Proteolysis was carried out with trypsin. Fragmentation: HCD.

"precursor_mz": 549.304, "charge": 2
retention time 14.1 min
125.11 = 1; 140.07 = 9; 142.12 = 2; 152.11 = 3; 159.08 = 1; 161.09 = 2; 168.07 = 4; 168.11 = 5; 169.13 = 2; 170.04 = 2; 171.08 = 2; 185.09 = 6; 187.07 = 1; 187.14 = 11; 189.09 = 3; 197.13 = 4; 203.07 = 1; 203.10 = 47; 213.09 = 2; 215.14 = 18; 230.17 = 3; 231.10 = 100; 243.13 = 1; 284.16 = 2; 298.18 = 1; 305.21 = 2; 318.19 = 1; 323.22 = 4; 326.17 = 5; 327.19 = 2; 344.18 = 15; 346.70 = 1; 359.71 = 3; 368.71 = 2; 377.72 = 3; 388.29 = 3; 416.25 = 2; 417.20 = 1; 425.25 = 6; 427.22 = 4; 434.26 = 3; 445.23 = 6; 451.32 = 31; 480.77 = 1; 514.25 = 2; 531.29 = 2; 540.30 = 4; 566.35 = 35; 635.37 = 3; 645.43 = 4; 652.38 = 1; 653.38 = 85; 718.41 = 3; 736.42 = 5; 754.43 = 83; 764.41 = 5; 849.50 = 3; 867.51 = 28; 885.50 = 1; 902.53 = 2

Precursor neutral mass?
Neutral mass = 2 × (m/z − 1.00728) = 1096.593 Da.

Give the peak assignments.
y1: 451.32
y2: 566.35
y3: 653.38
y4: 754.43
y4^2+: 377.72
y5: 867.51
y5^2+: 434.26
b2: 231.10
b3: 344.18
b4: 445.23
y3-H2O: 635.37
y4-H2O: 736.42
y4-H2O^2+: 368.71
y5-H2O: 849.50
y5-H2O^2+: 425.25
b2-H2O: 213.09
b3-H2O: 326.17
b4-H2O: 427.22
b5-H2O: 514.25
a2: 203.10
precursor-H2O^2+: 540.30
int(TS-CO): 161.09
int(TS-H2O): 171.08
int(LT-CO): 187.14
int(TS): 189.09
int(LT-H2O): 197.13
int(SD): 203.07
int(LT): 215.14
int(EL): 243.13
int(LTSD): 417.20
tag ion: 305.21

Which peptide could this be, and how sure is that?
1. TELTSDK[TMTpro] (98%)

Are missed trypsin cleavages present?
None present.